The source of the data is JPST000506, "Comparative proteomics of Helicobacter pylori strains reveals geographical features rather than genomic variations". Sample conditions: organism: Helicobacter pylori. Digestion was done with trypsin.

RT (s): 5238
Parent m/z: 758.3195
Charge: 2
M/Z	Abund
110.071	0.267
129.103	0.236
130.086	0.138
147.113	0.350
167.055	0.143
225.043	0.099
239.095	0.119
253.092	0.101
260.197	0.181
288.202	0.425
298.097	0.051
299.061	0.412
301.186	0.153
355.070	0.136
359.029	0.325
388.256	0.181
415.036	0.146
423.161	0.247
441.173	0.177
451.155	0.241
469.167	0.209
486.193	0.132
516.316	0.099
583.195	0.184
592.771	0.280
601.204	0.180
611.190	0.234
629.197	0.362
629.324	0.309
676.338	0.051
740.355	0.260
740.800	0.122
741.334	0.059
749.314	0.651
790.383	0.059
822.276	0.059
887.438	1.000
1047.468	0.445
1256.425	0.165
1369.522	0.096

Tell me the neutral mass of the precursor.
A neutral mass of 1514.624 Da follows from (m/z − 1.00728) × 2.

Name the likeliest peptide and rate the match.
1) ESDHC[Carbamidomethyl]PNC[Carbamidomethyl]QGALK (very strong, 99%)

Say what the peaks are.
y8 (887.438); parent-H2O++ (749.314); y9 (1047.468); b5 (629.197); y1 (147.113); y10++ (592.771); immonium H (110.071); b4-H2O (451.155); y1-H2O (129.103); b5-H2O (611.190); b4 (469.167); y2 (260.197); y4 (388.256); a5 (601.204); a4 (441.173); b11 (1256.425); y1-NH3 (130.086); int DH (253.092); y5 (516.316); b12 (1369.522); b7-H2O (822.276); y7 (790.383); int HC[Carbamidomethyl] (298.097); y6 (676.338)

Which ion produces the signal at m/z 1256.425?
m/z 1256.425 is labelled b11, which refers to the first 11 residues (ESDHCPNCQGA), charge 1+.

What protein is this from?
Proline--tRNA ligase (proS, A0AAE7AR09, Helicobacter pylori), residues 397 to 409.

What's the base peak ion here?
m/z 887.438 corresponds to y8, i.e. the last 8 residues (PNCQGALK), charge 1+.

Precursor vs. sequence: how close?
The calculated value is m/z 758.3194, and the resulting error is +0.2 ppm.